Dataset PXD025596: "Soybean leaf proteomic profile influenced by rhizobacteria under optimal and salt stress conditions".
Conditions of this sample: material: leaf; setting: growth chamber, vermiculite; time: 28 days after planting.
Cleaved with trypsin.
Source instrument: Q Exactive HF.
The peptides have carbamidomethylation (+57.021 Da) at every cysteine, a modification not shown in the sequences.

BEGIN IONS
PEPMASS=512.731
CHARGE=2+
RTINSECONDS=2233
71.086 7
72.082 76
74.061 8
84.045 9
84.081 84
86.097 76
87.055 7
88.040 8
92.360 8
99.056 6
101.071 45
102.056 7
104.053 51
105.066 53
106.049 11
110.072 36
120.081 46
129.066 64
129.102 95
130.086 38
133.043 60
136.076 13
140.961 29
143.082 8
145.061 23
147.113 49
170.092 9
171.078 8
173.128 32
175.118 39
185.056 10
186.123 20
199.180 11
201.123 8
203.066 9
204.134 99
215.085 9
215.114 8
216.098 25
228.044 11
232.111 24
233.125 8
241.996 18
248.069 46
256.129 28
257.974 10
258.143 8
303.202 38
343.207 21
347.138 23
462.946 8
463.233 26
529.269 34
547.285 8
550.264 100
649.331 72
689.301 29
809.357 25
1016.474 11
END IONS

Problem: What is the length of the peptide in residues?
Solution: 10 residues in total.

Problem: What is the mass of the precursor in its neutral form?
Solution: With 1.00728 as the proton mass, (m/z − 1.00728) × 2 = 1023.447 Da.

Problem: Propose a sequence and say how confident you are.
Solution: AGSCVSCVGK, near certain, 99%

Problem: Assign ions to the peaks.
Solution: 72.08 immonium V, 84.08 immonium K-NH3, 101.07 a2, 129.07 b2, 129.10 y1-H2O, 130.09 y1-NH3, 133.04 immonium C(cam), 147.11 y1, 186.12 y2-H2O, 204.13 y2, 216.10 b3, 303.20 y3, 347.14 internal SCV, 463.23 y4, 550.26 y5, 649.33 y6, 809.36 y7

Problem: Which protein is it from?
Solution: Ferredoxin (LOC100813636, I1K498), residues 92 to 101 (other genes whose proteins hold it: 1).

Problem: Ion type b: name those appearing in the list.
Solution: b2 and b3.

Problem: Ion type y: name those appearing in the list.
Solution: y1, y2, y3, y4, y5, y6 and y7.

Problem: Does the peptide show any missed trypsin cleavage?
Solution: The peptide contains none.